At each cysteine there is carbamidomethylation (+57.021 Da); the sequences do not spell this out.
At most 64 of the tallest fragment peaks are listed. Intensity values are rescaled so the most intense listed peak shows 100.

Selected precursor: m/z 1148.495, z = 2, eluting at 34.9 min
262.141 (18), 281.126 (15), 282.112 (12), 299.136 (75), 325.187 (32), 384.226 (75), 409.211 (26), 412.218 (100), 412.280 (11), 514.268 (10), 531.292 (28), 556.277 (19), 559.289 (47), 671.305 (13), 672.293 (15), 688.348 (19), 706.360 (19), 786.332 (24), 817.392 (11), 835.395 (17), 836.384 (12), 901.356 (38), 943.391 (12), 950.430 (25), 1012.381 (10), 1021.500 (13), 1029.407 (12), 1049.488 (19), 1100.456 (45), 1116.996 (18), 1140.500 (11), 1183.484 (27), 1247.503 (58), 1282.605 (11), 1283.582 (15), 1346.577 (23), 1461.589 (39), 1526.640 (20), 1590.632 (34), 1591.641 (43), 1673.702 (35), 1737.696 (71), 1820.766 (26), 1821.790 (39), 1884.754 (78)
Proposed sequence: SPNIFFEDVM(ox)AQDDDFFDK
Conf.: 99%
Matched intensity: 86%
Cleavages seen: 15 of 18
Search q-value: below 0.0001
Protein: Aldehyde dehydrogenase family protein (MXAN_5040, Q1D2C8)
Organism: Myxococcus xanthus
Observed mass: 2294.975 Da
Residues whose order the peaks leave open: S1-N3, D18-K19
Marked peaks:
262.14 → y2
281.13 → b3-H2O
282.11 → b3-NH3
299.14 → b3
325.19 → int PNI
384.23 → a4
409.21 → y3
412.22 → b4
531.29 → a5
556.28 → y4
559.29 → b5
671.31 → y5
688.35 → b6-H2O
706.36 → b6
786.33 → y6
817.39 → b7-H2O
835.40 → b7
901.36 → y7
950.43 → b8
1012.38 → y8-NH3
1021.50 → a9
1029.41 → y8
1049.49 → b9
1100.46 → y9
1247.50 → y10
1346.58 → y11
1461.59 → y12
1526.64 → y13-CH4SO
1590.63 → y13
1591.64 → y13 isotope
1673.70 → y14-CH4SO
1737.70 → y14
1820.77 → y15-CH4SO
1884.75 → y15

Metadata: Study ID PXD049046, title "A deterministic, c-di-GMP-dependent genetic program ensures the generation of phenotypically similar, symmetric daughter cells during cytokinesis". The sample was obtained from Myxococcus xanthus. Sample conditions: material: cells; treatment: biotin 100 µM and cephalexin 35 µg/ml; time: 4 h; medium: 1% CTT liquid medium; extract: streptavidin enrichment of biotinylated proteins, on-bead tryptic digest. Protease: trypsin. Setup: Orbitrap Exploris 480, HCD.